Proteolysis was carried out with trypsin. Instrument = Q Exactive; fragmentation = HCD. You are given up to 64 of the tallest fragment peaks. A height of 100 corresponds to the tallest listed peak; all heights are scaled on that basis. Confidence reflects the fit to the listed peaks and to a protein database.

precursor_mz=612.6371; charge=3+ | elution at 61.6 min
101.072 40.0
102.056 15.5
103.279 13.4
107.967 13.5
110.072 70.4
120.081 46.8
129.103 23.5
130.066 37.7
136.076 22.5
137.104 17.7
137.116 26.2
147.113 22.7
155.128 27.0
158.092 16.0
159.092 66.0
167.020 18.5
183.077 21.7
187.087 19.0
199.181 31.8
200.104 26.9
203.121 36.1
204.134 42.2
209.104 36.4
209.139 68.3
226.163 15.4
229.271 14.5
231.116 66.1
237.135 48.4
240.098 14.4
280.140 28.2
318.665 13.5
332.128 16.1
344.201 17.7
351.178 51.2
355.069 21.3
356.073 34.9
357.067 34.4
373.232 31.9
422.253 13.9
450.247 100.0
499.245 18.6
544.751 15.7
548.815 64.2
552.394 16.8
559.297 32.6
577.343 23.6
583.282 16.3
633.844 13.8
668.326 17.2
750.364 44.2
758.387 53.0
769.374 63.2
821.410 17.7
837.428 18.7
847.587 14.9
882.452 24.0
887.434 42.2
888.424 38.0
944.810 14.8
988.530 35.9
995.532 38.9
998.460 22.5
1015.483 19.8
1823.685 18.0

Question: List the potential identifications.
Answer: {"AHAAVWNAQEAQADFAK(+8.01)": 0.99}

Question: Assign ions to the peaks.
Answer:
Imm-Q 101.072
Imm-E 102.056
Imm-H 110.072
Imm-F 120.081
y(1)-H2O 137.116
y(1) 155.128
Imm-W 159.092
internal AQ 200.104
b(2) 209.104
y(2)-NH3 209.139
y(2) 226.163
b(3) 280.140
b(6)(2+) 318.665
b(4) 351.178
y(3) 373.232
a(5) 422.253
b(5) 450.247
y(9)-H2O(2+) 499.245
y(5) 559.297
b(7) 750.364
y(7) 758.387
b(8) 821.410
y(8) 887.434
y(9)-NH3 998.460
y(9) 1015.483

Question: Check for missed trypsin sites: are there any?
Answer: No missed sites.

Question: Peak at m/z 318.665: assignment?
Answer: The ion b(6)(2+) gives the peak at m/z 318.665; it corresponds to the first 6 residues (AHAAVW), charge 2+.

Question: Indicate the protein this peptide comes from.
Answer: AH receptor-interacting protein (AIP, O00170), residues 274 to 290.

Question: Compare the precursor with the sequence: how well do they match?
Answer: Using the theoretical m/z of 612.6353, one obtains an error of +2.9 ppm.